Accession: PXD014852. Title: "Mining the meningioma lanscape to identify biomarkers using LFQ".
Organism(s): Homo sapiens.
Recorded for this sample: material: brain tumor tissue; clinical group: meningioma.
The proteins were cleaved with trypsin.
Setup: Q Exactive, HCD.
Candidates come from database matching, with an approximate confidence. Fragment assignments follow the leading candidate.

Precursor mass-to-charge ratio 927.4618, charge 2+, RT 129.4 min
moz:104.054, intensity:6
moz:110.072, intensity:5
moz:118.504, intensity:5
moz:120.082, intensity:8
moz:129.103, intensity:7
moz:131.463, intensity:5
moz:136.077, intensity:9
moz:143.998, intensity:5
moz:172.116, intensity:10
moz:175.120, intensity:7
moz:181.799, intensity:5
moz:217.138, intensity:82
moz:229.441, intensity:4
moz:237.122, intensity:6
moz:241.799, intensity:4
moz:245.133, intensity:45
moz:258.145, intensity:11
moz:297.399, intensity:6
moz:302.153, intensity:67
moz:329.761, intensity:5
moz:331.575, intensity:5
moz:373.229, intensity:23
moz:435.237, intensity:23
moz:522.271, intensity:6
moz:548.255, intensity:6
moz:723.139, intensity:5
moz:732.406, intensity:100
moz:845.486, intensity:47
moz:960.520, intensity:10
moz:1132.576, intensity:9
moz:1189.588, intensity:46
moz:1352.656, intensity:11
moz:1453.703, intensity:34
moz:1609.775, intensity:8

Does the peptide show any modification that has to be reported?
The answer is no.

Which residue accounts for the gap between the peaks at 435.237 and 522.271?
Taking the difference yields 87.034, in agreement with serine (S), residue mass 87.032.

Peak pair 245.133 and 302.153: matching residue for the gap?
Gap of 57.020 observed, consistent with residue mass 57.021 for glycine (G).

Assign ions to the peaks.
104.054 = immonium M, 136.077 = immonium Y, 175.120 = y1, 217.138 = a2, 245.133 = b2, 258.145 = internal GVT, 302.153 = b3, 435.237 = y3, 522.271 = y4, 732.406 = y6, 845.486 = y7, 960.520 = y8, 1132.576 = y10, 1189.588 = y11, 1352.656 = y12, 1453.703 = y13

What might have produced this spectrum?
MIGVTYGGDDIPLSPYR, very high

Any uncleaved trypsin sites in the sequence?
No, none.